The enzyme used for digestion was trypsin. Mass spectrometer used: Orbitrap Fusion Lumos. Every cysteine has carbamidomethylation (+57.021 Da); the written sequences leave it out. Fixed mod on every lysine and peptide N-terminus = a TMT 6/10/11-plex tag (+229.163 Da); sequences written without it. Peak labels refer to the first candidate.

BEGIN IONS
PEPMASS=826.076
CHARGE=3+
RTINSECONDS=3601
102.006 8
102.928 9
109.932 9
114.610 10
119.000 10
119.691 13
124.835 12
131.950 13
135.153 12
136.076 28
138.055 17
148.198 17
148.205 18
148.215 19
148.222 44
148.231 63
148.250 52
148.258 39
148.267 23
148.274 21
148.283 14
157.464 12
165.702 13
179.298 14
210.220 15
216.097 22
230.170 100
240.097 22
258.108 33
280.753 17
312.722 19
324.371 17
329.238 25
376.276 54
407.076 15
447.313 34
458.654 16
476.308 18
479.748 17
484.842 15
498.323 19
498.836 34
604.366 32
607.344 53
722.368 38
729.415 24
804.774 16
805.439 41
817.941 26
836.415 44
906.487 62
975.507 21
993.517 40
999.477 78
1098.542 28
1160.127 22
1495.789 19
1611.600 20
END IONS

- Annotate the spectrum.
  {"136.076": "immonium Y", "230.170": "intact tag", "329.238": "b1", "376.276": "y1", "447.313": "y2", "476.308": "b2", "604.366": "b3", "607.344": "y3", "722.368": "y4", "805.439": "b5", "836.415": "y5", "906.487": "b6", "975.507": "b7-H2O", "993.517": "b7", "999.477": "y6", "1098.542": "y7"}

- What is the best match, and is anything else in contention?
  VFQSNTSQEQVYNDCAK, 99%

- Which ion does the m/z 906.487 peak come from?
  The peak at m/z 906.487 is the ion b6, which here means the first 6 residues (VFQSNT), charge 1+.

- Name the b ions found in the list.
  b1, b2, b3, b5, b6 and b7.

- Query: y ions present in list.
  y1, y2, y3, y4, y5, y6 and y7.